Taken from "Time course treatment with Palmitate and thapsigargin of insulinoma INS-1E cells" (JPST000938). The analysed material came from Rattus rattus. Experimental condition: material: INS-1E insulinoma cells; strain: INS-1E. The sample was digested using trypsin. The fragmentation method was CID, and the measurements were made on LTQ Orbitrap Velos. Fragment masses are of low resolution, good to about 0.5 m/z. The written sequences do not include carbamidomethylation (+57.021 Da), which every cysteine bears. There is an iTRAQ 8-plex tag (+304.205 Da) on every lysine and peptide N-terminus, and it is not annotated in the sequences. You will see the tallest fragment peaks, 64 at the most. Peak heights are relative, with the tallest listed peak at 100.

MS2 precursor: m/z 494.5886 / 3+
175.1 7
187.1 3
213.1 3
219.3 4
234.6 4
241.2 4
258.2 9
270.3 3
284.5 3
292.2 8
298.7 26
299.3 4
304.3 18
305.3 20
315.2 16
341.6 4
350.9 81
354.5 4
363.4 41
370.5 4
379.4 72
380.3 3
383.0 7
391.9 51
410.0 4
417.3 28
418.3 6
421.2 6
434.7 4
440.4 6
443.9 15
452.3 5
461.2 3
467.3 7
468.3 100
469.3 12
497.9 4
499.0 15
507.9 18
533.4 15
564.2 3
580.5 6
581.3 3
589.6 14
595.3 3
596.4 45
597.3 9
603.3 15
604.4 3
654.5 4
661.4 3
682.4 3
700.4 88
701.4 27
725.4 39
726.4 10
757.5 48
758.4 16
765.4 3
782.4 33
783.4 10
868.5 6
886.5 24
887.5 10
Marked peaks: 175.1 y1+ +R, 304.3 y2+ +E, 417.3 y3+ +I, 603.3 y5+ +DA, 700.4 y6+ +P, 350.9 y6++, 757.5 y7+ +G, 379.4 y7++, 886.5 y8+ +E, 443.9 y8++, 507.9 y9++ +Q, 468.3 b1+ +Y, 596.4 b2+ +Q, 725.4 b3+ +E, 363.4 b3++, 782.4 b4+ +G, 391.9 b4++, 497.9 b6++ +PD, 533.4 b7++ +A, 654.5 b9++ +IE, 682.4 y6-H2O+, 868.5 y8-H2O+, 499.0 y9-H2O++, 765.4 b4-NH3+, 418.3 y3+ iso1, 469.3 b1+ iso1, 597.3 b2+ iso1, 604.4 y5+ iso1, 701.4 y6+ iso1, 726.4 b3+ iso1, 758.4 y7+ iso1, 783.4 b4+ iso1, 887.5 y8+ iso1
Candidates: {"YQEGPDAIER": "99%"}
Error: -1.7 ppm | Matched intensity: 82% | Bonds covered: 9 of 9 | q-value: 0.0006 | From protein: G-protein-signaling modulator 1 (Gpsm1, Q9R080) | Location: 452-461 | Order taken from the database: none